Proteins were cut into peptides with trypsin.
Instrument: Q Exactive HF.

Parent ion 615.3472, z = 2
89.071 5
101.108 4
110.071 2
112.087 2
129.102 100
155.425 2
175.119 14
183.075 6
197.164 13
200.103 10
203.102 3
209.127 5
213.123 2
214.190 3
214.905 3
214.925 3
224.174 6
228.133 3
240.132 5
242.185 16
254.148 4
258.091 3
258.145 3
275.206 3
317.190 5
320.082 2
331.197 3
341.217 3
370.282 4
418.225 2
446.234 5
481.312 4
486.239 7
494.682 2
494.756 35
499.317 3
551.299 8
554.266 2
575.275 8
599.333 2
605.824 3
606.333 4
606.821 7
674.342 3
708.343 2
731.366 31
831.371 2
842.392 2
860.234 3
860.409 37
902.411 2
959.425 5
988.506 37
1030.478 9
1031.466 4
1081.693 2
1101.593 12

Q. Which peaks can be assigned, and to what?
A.
a1 101.108
imm. R-NH3 112.087
y1 175.119
a2 214.190
b2-H2O 224.174
internal KE-H2O 240.132
b2 242.185
internal KE 258.145
y3 317.190
b3 370.282
y4 446.234
b4-H2O 481.312
y9-NH3(2+) 486.239
y9(2+) 494.756
b4 499.317
y10(2+) 551.299
y5 575.275
p-H2O(2+) 606.333
p-NH3(2+) 606.821
y6 674.342
y7 731.366
y8-H2O 842.392
y8 860.409
y9 988.506
y10 1101.593

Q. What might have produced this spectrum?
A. KIKEGVEEAAR, confident, 99%

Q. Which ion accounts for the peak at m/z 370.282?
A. The signal at m/z 370.282 is annotated b3: the first 3 residues (KIK), charge 1+.

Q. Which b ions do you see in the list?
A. b2, b3 and b4.

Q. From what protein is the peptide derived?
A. Mitochondrial import inner membrane translocase subunit TIM44 (Timm44, O35094), residues 145 to 155.